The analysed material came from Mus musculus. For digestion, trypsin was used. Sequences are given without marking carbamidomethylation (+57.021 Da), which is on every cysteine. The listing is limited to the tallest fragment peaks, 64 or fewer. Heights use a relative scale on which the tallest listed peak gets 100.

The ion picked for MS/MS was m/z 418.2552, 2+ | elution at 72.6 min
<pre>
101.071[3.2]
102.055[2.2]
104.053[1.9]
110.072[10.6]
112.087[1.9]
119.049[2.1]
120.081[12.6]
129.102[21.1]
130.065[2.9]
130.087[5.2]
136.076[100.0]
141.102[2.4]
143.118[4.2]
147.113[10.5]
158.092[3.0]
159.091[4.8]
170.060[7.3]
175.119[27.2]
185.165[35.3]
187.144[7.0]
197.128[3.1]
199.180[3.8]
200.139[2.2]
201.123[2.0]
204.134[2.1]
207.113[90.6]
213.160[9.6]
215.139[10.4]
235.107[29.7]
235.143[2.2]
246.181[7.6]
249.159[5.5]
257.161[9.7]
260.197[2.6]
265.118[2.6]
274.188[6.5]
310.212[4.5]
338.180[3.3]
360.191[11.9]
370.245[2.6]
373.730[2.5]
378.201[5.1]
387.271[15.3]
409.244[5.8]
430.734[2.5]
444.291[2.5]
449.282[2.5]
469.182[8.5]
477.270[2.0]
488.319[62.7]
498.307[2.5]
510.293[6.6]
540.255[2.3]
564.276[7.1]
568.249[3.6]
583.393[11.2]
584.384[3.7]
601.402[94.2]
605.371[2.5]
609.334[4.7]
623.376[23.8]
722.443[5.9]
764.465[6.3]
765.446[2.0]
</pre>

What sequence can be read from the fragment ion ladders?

The precursor is at m/z 418.2552, its charge is 2+, and its neutral mass is 834.496 Da.

y series, read from the C-terminus, beginning at water plus a proton (19.018):
y1 175.119: +156.101 = R
y2 274.188: +99.069 = V
y3 387.271: +113.083 = L/I
y4 488.319: +101.048 = T
y5 601.402: +113.083 = L/I
y6 764.465: +163.063 = Y
Remainder from the last y ion to MH+: 71.04 = A

The matched sequence, AYLTIVR, has a theoretical mass of 834.496 Da. These steps cannot tell L from I.

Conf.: 0.99
Explained peaks:
- y1, 175.119
- y2, 274.188
- y3, 387.271
- y4, 488.319
- y5, 601.402
- y6, 764.465
- b2, 235.107
- y1-NH3, 158.092
- y2-NH3, 257.161
- y3-NH3, 370.245
- y5-H2O, 583.393
- y6-H2O++, 373.730
- a2, 207.113
- internal IV-CO, 185.165
- internal LT-CO, 187.144
- internal LT-H2O, 197.128
- internal IV, 213.160
- internal LT, 215.139
- internal YLT-H2O, 360.191
- internal YLT, 378.201
- Imm-R-NH3, 112.087
- Imm-Y, 136.076